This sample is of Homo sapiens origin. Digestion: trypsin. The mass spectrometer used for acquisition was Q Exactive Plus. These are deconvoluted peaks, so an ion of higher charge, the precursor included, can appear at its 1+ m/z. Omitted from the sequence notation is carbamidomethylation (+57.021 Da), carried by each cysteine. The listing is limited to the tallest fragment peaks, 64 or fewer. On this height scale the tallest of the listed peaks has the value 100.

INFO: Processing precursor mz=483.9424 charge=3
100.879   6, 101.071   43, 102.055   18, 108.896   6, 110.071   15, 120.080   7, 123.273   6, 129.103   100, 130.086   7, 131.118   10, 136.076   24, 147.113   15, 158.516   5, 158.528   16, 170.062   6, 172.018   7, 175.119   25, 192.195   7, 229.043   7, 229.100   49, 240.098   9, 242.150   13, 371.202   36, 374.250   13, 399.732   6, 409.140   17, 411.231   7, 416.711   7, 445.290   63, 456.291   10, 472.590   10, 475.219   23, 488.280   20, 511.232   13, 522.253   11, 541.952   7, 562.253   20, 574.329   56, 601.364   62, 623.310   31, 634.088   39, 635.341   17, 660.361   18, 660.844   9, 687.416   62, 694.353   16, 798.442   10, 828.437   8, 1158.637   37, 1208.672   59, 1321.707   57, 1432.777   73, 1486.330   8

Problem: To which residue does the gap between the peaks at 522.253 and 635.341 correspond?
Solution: That is a gap of 113.088, so it matches leucine or isoleucine (L/I) (residue mass 113.084).

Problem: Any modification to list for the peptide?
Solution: Modifications to report: none.

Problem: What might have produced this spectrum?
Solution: KYTELQLEAAKR (99%)

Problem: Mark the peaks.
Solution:
imm. Q	101.071
imm. E	102.055
imm. Y	136.076
y1	175.119
y3	374.250
y7-NH3^2+	399.732
y4	445.290
b4	522.253
y5	574.329
b5	635.341
y6	687.416
y7-NH3	798.442
y10	1158.637
y11	1321.707

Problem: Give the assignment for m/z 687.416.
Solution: The ion y6 gives the peak at m/z 687.416; it corresponds to the last 6 residues (LEAAKR), charge 1+.

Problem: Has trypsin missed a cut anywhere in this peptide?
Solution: The missed-cleavage count is 2, with no cut after K1 and K11.

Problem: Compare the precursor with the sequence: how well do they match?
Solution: Error in ppm: +4.6 (calculated m/z 483.9402).

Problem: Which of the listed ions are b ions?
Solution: b4 and b5.